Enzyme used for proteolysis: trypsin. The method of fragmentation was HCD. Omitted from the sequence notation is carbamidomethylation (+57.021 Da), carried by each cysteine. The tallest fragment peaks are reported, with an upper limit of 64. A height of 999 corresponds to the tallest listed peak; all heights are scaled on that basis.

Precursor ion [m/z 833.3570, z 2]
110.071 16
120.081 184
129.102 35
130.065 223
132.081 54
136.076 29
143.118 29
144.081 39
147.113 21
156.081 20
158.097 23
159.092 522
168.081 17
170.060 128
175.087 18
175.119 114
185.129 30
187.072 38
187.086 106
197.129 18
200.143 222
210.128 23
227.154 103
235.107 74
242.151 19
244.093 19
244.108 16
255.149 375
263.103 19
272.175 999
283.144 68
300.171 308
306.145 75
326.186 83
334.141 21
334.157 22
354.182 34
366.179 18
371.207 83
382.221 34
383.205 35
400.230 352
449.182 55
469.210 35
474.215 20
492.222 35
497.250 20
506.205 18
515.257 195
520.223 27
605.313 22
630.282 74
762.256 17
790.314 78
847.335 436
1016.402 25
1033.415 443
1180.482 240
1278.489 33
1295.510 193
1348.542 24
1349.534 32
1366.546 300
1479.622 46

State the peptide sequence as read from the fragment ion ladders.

Precursor m/z 833.3570, charge 2+, neutral mass 1664.699 Da.

y ions in order from the C-terminus, measured from water plus a proton (19.018):
y1 175.119: +156.101 = R
y3 400.230: +225.111 = a gap consistent with P + Q
y4 515.257: +115.027 = D
y5 630.282: +115.025 = D
y6 790.314: +160.032 = C(+57.02)
y7 847.335: +57.021 = G
y8 1033.415: +186.080 = W
y9 1180.482: +147.067 = F
y10 1295.510: +115.028 = tentatively D
y11 1366.546: +71.036 = A
y12 1479.622: +113.076 = L/I
Whole peptide (MH+) minus the last y ion: 186.08 = W

b fragments, read from the N-terminus, starting with one proton (1.007):
b2 300.171: +299.164 = a gap consistent with L/I + W
b3 371.207: +71.036 = A

From these steps alone: WLA<gap 115.028>FWGCDD<gap 225.111>R. Read L as L or I.

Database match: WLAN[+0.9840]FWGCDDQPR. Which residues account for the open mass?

The gap of 115.028 is N[+0.9840], calculated 115.027.
The gap of 225.111 is QP, calculated 225.111.
Its calculated mass is 1664.704 Da, and the precursor gives 1664.699.

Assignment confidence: 0.99
Marked peaks:
175.119	y1
400.230	y3
515.257	y4
630.282	y5
790.314	y6
847.335	y7
1033.415	y8
1180.482	y9
1295.510	y10
1366.546	y11
1479.622	y12
300.171	b2
371.207	b3
382.221	y3-H2O
383.205	y3-NH3
497.250	y4-H2O
1278.489	y10-NH3
1348.542	y11-H2O
469.210	b4-NH3
185.129	int. LA
187.072	int. AN[+0.9840]
235.107	int. N[+0.9840]F-CO
244.093	int. DQ
244.108	int. WG
263.103	int. N[+0.9840]F
334.141	int. AN[+0.9840]F
334.157	int. FW
449.182	int. N[+0.9840]FW
506.205	int. N[+0.9840]FWG
120.081	immonium F
159.092	immonium W
1349.534	y11-H2O iso1